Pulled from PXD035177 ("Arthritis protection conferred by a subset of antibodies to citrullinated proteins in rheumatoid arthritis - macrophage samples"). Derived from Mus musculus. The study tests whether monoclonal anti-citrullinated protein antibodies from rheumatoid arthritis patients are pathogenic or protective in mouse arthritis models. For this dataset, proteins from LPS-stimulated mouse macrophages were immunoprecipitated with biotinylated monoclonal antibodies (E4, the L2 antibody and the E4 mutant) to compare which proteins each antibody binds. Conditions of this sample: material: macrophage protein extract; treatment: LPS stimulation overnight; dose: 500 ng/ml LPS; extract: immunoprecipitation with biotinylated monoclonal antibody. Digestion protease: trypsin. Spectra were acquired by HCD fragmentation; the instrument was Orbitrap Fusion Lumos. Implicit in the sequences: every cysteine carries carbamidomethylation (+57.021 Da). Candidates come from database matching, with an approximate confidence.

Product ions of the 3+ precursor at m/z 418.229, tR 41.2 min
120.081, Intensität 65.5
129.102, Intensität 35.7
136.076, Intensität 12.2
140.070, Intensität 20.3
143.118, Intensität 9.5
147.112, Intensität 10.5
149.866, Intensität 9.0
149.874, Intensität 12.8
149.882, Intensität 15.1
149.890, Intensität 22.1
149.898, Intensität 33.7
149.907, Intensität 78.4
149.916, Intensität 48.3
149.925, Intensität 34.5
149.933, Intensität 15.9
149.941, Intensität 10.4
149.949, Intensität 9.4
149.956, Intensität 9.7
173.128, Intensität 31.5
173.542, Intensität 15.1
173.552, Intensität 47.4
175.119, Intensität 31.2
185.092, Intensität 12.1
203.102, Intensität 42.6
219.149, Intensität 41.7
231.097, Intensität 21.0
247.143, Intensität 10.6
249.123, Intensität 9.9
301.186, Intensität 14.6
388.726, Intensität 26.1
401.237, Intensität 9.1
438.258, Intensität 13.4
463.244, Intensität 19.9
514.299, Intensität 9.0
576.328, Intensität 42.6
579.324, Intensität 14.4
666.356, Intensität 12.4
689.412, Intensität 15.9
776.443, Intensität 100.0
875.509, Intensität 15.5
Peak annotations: 776.443 is y6, 120.081 is imm F, 203.102 is a2, 576.328 is y4, 175.119 is y1, 388.726 is y6++, 231.097 is b2, 463.244 is y3, 689.412 is y5, 875.509 is y7, 438.258 is y7++
Top hit: TEFVSLLCKR
Confidence: confident
Mods: only the fixed ones | Chemical formula: C55H93N15O16S | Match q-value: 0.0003 | Protein: Unconventional myosin-If (Myo1f, P70248) | Neutral mass: 1251.665 Da | Order not shown by the fragments: T1-E2, C8-K9